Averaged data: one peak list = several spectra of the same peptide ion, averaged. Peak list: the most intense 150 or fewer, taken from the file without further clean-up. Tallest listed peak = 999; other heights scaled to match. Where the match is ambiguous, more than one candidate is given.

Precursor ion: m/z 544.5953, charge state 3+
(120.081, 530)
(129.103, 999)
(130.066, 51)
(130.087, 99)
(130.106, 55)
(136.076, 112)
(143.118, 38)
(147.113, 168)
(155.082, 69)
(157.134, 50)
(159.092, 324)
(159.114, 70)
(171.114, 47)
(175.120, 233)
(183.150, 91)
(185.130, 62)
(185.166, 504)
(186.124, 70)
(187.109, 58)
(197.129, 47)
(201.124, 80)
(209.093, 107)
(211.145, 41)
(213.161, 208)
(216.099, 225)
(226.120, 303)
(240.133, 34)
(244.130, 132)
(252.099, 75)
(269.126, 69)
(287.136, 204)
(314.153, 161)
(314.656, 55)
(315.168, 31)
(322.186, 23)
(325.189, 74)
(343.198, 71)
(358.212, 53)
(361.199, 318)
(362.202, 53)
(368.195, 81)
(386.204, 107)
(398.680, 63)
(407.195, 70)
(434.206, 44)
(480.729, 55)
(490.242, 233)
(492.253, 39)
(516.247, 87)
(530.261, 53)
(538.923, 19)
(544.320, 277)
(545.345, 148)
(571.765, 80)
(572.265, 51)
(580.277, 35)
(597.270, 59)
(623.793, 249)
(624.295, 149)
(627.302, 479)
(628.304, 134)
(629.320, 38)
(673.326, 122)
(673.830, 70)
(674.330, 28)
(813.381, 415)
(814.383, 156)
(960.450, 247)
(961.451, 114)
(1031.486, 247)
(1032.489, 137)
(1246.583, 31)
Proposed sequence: (carb)-DKVSQAFWHEWR (65%); alternatively DK(carb)VSQAFWHEWR (35%)
These differ only in where the modification sits.
Protein: Fumarate reductase flavoprotein subunit (frdA, P00363)
Position in protein: 289-300
Protein's organism: Escherichia coli
Ions assigned (best match): 175.120 is y1 | 361.199 is y2 | 490.242 is y3 | 627.302 is y4 | 314.153 is y4++ | 813.381 is y5 | 407.195 is y5++ | 960.450 is y6 | 480.729 is y6++ | 1031.486 is y7 | 516.247 is y7++ | 580.277 is y8++ | 1246.583 is y9 | 623.793 is y9++ | 673.326 is y10++ | 287.136 is b2 | 386.204 is b3 | 398.680 is y5-NH3++ | 269.126 is b2-H2O | 368.195 is b3-H2O | 358.212 is a3 | 538.923 is precursor-NH3+++ | 159.114 is int VS-CO | 187.109 is int VS | 216.099 is int SQ | 315.168 is int VSQ | 434.206 is int SQAF | 120.081 is imm(F) | 159.092 is imm(W) | 314.656 is y4++ 13C | 362.202 is y2 13C | 624.295 is y9++ 13C | 628.304 is y4 13C | 673.830 is y10++ 13C | 674.330 is y10++ 13C2 | 814.383 is y5 13C | 961.451 is y6 13C | 1032.489 is y7 13C

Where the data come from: Sample origin: Escherichia coli. Method used for fragmentation: HCD.